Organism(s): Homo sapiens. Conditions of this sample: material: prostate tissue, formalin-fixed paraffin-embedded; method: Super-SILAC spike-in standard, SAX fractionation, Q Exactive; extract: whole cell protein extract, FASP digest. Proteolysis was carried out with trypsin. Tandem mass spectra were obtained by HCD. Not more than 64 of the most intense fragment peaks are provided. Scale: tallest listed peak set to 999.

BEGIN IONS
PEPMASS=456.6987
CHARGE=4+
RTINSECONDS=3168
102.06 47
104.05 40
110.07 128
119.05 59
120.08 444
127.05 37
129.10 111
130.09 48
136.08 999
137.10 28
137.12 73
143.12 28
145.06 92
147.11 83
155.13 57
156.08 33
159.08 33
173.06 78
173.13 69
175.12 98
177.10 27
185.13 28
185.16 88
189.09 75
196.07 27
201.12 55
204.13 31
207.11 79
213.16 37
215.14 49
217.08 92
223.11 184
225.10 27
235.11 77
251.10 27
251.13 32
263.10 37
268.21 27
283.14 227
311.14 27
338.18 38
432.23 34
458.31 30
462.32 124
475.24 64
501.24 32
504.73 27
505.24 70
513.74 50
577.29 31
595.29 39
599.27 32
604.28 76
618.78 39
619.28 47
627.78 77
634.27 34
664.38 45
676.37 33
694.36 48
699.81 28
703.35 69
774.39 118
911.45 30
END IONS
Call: YFDGSGGNN(+0.98)HAVEHYR
Reliability: 90%
Lower-ranked matches: YFDGSGGN(+0.98)NHAVEHYR, 10%
PTMs: deamidation on N9; Theoretical neutral mass: 1822.7659 Da; Explained intensity: 59%; Cleavages seen: 12 of 15; Protein's organism: Homo sapiens
Fragment assignments (top candidate): 102.06 imm(E); 110.07 imm(H); 120.08 imm(F); 127.05 internal-GS-H2O; 136.08 imm(Y); 145.06 internal-GS; 173.06 internal-DG; 175.12 y1; 235.11 internal-FD-CO; 263.10 internal-FD; 283.14 a2; 311.14 b2; 338.18 y2; 475.24 y3; 504.73 y8-H2O++; 513.74 y8++; 599.27 y10++; 604.28 y4; 618.78 y11-H2O++; 619.28 y11-H2O++ iso1; 627.78 y11++; 699.81 y13++; 703.35 y5; 774.39 y6; 911.45 y7